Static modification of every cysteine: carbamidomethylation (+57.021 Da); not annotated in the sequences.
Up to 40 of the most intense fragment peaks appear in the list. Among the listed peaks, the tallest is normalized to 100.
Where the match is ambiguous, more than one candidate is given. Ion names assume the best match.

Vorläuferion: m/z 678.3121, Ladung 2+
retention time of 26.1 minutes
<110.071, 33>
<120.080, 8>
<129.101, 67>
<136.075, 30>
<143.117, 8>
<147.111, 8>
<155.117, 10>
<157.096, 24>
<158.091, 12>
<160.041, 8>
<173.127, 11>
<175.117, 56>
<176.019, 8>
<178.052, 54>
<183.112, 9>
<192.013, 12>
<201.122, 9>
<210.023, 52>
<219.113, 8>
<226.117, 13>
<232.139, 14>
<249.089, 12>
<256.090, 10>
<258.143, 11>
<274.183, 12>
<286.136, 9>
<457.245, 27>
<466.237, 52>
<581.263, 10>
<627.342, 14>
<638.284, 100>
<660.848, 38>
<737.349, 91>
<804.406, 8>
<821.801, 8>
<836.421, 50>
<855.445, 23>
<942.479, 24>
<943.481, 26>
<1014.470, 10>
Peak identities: 175.117 -> y1, 232.139 -> y2, 466.237 -> y4, 581.263 -> y5, 638.284 -> y6, 737.349 -> y7, 836.421 -> y8, 157.096 -> b2, 158.091 -> y1-17, 129.101 -> a2, 249.089 -> internal-TM(+15.99), 136.075 -> Y immonium
Likeliest peptide: VGDTM(+15.99)VVGDAYGR (0.99)
Mods: oxidation on M5; Chemical formula: C56H90N16O21S; Mass error: -6.7 ppm; Cleavages seen: 8 of 12; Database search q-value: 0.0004; Source protein: Translation initiation factor IF-2 (infB, Q8CJQ8); Residues: 735-747; Stretches of unproven order: V1-G2, D3-M5, A10-Y11

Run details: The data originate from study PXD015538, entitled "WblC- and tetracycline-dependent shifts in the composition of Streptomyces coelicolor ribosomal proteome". This sample is of Streptomyces coelicolor A3(2) origin. Proteins were subjected to digestion with trypsin. Instrument: Q Exactive, HCD.